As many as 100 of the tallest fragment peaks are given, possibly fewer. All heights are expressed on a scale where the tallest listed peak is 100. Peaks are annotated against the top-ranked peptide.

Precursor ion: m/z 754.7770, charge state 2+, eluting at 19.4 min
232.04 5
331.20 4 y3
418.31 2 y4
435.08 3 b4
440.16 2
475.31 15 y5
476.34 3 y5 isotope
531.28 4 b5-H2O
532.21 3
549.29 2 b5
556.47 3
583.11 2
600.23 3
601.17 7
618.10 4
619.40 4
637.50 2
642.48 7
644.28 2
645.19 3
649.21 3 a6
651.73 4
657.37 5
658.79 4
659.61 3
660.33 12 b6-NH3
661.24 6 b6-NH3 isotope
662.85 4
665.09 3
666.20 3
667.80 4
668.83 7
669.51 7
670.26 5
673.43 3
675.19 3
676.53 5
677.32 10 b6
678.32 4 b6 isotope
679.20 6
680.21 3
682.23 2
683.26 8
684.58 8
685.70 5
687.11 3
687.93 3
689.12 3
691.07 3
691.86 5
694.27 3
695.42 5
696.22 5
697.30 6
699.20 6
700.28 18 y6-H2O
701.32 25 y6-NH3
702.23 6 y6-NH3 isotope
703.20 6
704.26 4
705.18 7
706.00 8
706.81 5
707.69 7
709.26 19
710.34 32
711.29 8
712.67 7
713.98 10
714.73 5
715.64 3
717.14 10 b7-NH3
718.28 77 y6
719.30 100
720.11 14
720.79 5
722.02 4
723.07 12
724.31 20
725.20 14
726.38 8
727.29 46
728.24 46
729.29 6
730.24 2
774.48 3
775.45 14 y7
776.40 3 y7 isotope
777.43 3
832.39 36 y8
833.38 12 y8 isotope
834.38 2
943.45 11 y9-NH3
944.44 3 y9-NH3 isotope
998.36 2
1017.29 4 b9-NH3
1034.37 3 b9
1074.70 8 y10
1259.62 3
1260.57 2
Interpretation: DGM[Oxidation]DNQGGY[Phospho]GSVGR
Confidence in the match: 0.99
Modifications: oxidation on M3 and phosphorylation on Y9 | Mass error: -0.3 ppm | Source protein: Heterogeneous nuclear ribonucleoprotein H3 (HNRNPH3, P31942) | Protein's organism: Homo sapiens | Order taken from the database: D1-D4, V12-R14

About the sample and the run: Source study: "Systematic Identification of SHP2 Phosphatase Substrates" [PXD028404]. The sample was sourced from Homo sapiens. Sample conditions: strain: HEK293 SHP2 knockout; material: cells; genotype: SHP2 C459S/D425A substrate-trapping mutant; treatment: EGF; extract: global, PT66 phosphotyrosine antibody and PolyMAC enrichment. The proteins were cleaved with trypsin. Spectra were acquired by CID fragmentation; the instrument was LTQ Orbitrap Velos. Fragment masses are of low resolution, good to about 0.5 m/z.